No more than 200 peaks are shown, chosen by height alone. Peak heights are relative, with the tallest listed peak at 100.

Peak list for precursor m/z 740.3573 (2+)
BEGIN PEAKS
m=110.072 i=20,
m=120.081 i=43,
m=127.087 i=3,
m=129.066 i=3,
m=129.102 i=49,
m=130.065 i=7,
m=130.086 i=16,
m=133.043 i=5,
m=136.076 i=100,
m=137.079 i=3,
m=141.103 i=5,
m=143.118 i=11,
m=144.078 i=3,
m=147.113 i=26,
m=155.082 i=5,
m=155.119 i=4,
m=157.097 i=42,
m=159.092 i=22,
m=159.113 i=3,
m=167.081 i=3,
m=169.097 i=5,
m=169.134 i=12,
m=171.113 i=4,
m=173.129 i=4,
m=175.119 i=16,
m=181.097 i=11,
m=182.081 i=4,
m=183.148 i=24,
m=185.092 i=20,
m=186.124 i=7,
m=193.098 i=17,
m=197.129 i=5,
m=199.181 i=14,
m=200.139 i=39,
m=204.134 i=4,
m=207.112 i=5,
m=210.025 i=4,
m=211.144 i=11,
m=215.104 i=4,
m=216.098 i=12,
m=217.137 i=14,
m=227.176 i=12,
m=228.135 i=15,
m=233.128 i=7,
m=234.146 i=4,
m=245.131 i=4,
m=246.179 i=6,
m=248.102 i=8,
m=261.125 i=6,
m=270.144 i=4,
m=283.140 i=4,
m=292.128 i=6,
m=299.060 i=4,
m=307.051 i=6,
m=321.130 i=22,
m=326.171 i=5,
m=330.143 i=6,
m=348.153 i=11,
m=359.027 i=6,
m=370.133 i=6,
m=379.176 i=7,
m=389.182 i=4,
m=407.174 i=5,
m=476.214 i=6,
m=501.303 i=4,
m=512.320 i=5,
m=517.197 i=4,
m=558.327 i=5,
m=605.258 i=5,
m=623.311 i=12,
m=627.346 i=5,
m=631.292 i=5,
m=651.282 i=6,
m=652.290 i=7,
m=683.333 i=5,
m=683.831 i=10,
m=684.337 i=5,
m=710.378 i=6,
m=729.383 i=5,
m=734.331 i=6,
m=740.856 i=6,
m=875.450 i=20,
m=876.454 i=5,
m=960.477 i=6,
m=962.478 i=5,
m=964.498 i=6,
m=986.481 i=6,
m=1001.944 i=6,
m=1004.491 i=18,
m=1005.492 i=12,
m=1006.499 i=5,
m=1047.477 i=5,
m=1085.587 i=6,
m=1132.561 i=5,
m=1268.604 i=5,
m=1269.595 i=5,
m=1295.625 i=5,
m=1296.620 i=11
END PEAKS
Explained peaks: Imm-H at 110.07 | Imm-F at 120.08 | y1-18 at 129.10 | y1-17 at 130.09 | Imm-Y at 136.08 | Imm-Y iso1 at 137.08 | y1 at 147.11 | a2 at 157.10 | b2-18 at 167.08 | b2 at 185.09 | y2 at 246.18 | b3-18 at 330.14 | b3 at 348.15 | int(TDH[+15.9949]) at 370.13 | int(PYQ) at 389.18 | b4 at 476.21 | y4 at 512.32 | b5 at 605.26 | y5 at 627.35 | y6-18 at 710.38 | y9 at 1132.56 | y10 at 1295.63
Candidate: SPYQEFTDH[+15.9949]LVK (prob. 75%); or other (prob. 25%)

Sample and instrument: Sample organism: Homo sapiens. Sample details: strain: HEK293T; material: cells; treatment: paclitaxel (mitotic arrest); time: mitosis; medium: DMEM with 10% fetal bovine serum; extract: anti-FLAG immunoprecipitation, in-gel digest. The proteins had been digested by trypsin. Mass spectrometer Q Exactive HF, fragmentation HCD.